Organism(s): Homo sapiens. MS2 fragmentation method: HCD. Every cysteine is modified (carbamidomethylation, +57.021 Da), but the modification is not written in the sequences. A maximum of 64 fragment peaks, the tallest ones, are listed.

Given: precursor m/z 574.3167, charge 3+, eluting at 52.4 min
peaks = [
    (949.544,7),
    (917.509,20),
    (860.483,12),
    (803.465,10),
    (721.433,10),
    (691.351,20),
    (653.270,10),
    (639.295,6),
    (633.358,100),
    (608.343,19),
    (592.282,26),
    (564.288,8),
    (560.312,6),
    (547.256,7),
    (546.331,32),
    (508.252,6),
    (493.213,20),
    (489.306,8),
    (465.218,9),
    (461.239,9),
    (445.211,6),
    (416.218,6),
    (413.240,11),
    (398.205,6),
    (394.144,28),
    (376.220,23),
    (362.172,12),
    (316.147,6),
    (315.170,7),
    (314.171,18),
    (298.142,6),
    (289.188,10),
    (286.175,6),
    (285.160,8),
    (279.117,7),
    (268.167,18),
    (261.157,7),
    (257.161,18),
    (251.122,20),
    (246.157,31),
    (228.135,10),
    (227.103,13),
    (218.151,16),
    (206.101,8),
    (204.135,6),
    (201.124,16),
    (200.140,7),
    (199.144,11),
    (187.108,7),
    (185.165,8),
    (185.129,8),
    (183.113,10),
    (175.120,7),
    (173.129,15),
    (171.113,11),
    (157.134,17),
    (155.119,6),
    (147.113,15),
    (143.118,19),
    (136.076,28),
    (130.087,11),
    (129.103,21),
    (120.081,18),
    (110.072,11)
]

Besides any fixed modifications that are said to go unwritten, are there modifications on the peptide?
Negative.

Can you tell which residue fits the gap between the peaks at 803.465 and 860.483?
Spacing 57.018 -> glycine (G), residue mass 57.021.

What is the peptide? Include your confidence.
MFDVVVIGGGISGLSAAK
Probability: 99%

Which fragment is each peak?
y7 at 633.358; y6 at 546.331; b3 at 394.144; b5 at 592.282; y4 at 376.220; y1-H2O at 129.103; b4 at 493.213; y11 at 917.509; a2 at 251.122; b6 at 691.351; IG-CO internal at 143.118; Imm-F at 120.081; DVV internal at 314.171; y2-NH3 at 201.124; y2 at 218.151; y1 at 147.113; FDV internal at 362.172; y10 at 860.483; y1-NH3 at 130.087; DVVV internal at 413.240; VV internal at 199.144; IG internal at 171.113; y9 at 803.465; y3 at 289.188; IGG internal at 228.135; FDVV internal at 461.239; a4 at 465.218; a5 at 564.288; y5 at 489.306; GGIS internal at 315.170; y2-H2O at 200.140; b2 at 279.117

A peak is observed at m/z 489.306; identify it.
m/z 489.306 is due to y5, that is, the last 5 residues (LSAAK), charge 1+.

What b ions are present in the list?
b2, b3, b4, b5 and b6.

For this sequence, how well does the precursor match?
m/z calculated: 574.3149. Resulting error: +3.1 ppm.